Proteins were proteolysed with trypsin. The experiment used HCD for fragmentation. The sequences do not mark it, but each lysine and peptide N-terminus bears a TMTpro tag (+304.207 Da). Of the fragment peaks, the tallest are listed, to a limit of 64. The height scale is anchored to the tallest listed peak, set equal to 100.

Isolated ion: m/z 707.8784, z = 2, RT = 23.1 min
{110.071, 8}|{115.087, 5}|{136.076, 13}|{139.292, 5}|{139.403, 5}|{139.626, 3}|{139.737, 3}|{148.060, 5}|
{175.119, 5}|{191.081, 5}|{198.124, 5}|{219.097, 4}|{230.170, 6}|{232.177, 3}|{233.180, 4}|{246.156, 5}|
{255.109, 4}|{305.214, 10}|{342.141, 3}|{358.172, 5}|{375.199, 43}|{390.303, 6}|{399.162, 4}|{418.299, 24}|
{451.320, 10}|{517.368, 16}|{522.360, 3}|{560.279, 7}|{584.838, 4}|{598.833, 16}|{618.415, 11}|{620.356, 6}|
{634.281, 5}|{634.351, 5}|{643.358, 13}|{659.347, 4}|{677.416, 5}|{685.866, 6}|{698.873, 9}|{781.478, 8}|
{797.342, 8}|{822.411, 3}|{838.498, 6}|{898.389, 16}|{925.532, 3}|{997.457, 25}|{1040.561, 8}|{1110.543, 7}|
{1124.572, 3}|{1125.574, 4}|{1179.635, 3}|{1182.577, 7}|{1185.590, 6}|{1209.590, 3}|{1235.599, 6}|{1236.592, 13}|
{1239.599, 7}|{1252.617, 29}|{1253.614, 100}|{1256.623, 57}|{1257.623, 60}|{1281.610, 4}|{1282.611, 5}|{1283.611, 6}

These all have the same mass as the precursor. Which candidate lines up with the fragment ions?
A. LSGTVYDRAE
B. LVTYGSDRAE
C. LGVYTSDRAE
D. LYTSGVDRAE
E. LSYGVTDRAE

LVTYGSDRAE, listed as B. Tally of matched b and y ions: 9 for A, 16 for B, 10 for C, 9 for D and 9 for E.

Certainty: high, 99%
Labelled peaks:
mz,ion
375.20,y3
997.46,y9
418.30,b1
898.39,y8
598.83,b8++
517.37,b2
136.08,immonium Y
618.42,b3
305.21,tag ion
698.87,parent-H2O++
1040.56,b7
781.48,b4
797.34,y7
390.30,a1
838.50,b5
358.17,y3-NH3
634.28,y6
634.35,b9++
148.06,y1
219.10,y2
925.53,b6
1179.64,b8-NH3